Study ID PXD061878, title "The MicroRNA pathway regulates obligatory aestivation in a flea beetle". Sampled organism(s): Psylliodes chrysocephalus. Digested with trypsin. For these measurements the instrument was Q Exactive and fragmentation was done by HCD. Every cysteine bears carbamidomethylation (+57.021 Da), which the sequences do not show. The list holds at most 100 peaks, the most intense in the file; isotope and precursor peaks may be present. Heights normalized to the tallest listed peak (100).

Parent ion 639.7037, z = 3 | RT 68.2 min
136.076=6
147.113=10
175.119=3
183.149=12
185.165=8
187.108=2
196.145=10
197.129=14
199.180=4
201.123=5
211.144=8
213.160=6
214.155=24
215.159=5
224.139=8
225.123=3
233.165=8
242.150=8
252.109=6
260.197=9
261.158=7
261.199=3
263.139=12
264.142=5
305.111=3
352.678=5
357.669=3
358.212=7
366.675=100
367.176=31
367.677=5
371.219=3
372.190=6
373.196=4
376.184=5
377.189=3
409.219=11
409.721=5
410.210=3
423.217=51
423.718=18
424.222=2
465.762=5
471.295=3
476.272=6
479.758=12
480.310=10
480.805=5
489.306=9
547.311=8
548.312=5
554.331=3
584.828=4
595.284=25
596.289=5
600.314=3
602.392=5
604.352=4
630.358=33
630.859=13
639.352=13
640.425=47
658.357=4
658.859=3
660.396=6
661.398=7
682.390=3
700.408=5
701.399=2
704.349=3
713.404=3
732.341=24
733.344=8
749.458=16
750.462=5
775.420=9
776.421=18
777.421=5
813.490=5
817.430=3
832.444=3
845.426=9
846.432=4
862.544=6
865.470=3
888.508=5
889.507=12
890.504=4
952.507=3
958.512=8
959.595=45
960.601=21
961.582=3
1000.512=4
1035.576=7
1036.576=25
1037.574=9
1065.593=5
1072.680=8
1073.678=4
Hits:
#1 HNTIEHLLPLFLTQLK (0.99)
Calculated monoisotopic mass: 1916.0884 Da
Mass error: +0.5 ppm
Share of listed intensity explained: 53%
Backbone bonds with an ion: 11 of 15
From protein: Protein phosphatase PP2A regulatory subunit A (PSYICH_LOCUS15437, A0A9P0D5U4)
Position in protein: 361-376
Order not fixed by the main ion series: H1-N2, T3-E5, T13-Q14
Labelled peaks:
y1	147.113
internal LP-CO	183.149
internal LP	211.144
internal LF-CO	233.165
b2	252.109
y2	260.197
internal LF	261.158
y2 isotope	261.199
b6-H2O++	357.669
internal PLF	358.212
b6++	366.675
b6++ isotope	367.176
b6++ 2nd isotope	367.677
b7++	423.217
b7++ isotope	423.718
b7++ 2nd isotope	424.222
y4-H2O	471.295
b8++	479.758
y4	489.306
b10++	584.828
b5	595.284
b5 isotope	596.289
y5	602.392
b11++	658.357
b11++ isotope	658.859
internal PLFLTQ	700.408
a6	704.349
b6	732.341
b6 isotope	733.344
y6	749.458
y6 isotope	750.462
a7	817.430
b7	845.426
b7 isotope	846.432
y7	862.544
b8	958.512
y8	959.595
y8 isotope	960.601
y9	1072.680
y9 isotope	1073.678
Probable co-eluting peptide: QIFLDIASELK (2+, m/z 638.86): b2 242.150, y4 476.272, y5 547.311, y6 660.396, y7 775.420, y8 888.508, y9 1035.576